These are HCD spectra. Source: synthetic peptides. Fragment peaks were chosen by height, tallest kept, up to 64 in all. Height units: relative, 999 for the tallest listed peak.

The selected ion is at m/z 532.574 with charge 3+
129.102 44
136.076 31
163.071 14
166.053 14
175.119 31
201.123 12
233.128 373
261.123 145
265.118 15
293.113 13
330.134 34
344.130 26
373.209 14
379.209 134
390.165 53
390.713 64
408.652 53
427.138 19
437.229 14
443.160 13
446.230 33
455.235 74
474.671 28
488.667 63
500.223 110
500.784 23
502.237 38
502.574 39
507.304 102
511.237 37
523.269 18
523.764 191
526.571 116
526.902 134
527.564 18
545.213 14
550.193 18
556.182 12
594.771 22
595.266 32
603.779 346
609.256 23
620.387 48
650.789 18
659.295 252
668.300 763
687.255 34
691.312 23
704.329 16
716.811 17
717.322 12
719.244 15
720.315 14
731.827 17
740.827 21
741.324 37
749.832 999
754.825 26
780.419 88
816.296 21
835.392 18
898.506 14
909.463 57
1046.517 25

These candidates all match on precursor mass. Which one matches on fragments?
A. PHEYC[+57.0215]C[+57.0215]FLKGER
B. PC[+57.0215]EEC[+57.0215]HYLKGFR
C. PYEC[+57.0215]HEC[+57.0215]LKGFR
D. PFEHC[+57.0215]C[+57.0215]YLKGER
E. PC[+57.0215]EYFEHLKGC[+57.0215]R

C.

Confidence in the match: 0.99
Matched peaks:
136.076  Imm-Y
175.119  y1
233.128  a2
261.123  b2
265.118  int YE-CO
293.113  int YE
344.130  b5^2
379.209  y3
390.165  b3
390.713  y6^2
408.652  b6^2
427.138  int EC[+57.0215]H
446.230  y7-H2O^2
455.235  y7^2
488.667  b7^2
500.223  y11^3
507.304  y4
523.764  y8^2
526.571  p-H2O^3
526.902  p-NH3^3
545.213  b8^2
550.193  b4
556.182  int EC[+57.0215]HE
594.771  y9-H2O^2
595.266  y9-NH3^2
603.779  y9^2
609.256  b9^2
620.387  y5
659.295  y10-H2O^2
668.300  y10^2
687.255  b5
740.827  y11-H2O^2
741.324  y11-NH3^2
749.832  y11^2
780.419  y6
816.296  b6
909.463  y7
1046.517  y8